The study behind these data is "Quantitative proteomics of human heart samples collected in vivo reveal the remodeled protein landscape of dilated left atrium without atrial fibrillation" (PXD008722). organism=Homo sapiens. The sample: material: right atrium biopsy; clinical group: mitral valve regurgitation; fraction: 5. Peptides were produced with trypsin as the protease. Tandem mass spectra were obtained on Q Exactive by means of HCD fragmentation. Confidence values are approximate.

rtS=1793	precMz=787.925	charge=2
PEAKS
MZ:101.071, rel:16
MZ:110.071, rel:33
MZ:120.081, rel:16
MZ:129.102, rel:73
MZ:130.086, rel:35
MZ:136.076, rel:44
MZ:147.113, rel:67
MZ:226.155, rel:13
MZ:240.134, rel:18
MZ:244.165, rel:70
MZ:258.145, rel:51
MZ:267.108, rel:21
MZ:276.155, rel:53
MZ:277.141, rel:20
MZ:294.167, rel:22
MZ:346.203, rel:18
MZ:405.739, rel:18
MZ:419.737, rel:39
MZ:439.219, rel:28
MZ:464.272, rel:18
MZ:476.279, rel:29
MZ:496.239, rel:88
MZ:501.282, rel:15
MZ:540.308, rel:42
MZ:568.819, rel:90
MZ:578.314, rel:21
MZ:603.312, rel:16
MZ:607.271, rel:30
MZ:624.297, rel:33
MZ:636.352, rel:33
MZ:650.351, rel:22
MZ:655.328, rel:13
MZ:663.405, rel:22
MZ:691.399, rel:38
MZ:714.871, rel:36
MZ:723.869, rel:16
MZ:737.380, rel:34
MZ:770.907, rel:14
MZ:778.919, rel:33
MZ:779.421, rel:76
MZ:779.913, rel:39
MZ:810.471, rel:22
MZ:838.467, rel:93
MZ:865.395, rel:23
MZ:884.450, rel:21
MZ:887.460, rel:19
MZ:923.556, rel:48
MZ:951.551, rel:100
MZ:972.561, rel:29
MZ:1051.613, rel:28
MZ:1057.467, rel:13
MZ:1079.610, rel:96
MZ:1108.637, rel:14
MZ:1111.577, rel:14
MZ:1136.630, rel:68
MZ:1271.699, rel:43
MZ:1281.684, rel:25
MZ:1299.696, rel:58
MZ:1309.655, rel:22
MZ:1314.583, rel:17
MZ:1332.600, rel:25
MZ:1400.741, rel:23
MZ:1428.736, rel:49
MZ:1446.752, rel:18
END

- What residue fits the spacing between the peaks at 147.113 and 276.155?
  That is a gap of 129.042, so it matches glutamate (E) (residue mass 129.043).

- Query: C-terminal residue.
  Lysine (K)

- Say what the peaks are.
  147.113: y1 +K, 276.155: y2 +E, 439.219: y3 +Y, 496.239: y4 +G, 624.297: y5 +Q, 737.380: y6 +L, 884.450: y7 +F, 1111.577: y9 +NL, 1281.684: y11 +AV, 294.167: b2 +HR, 464.272: b4 +AV, 578.314: b5 +N, 691.399: b6 +L, 346.203: b6++, 838.467: b7 +F, 419.737: b7++, 951.551: b8 +L, 476.279: b8++, 1079.610: b9 +Q, 540.308: b9++, 1136.630: b10 +G, 568.819: b10++, 1299.696: b11 +Y, 650.351: b11++, 1428.736: b12 +E, 714.871: b12++, 129.102: y1-H2O, 130.086: y1-NH3, 258.145: y2-H2O, 607.271: y5-NH3, 277.141: b2-NH3, 663.405: a6, 810.471: a7, 923.556: a8, 1051.613: a9, 1108.637: a10, 1271.699: a11, 1400.741: a12, 778.919: precursor-H2O++, 101.071: Imm-Q, 110.071: Imm-H, 120.081: Imm-F, 136.076: Imm-Y

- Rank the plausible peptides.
  HRAVNLFLQGYEK (99%)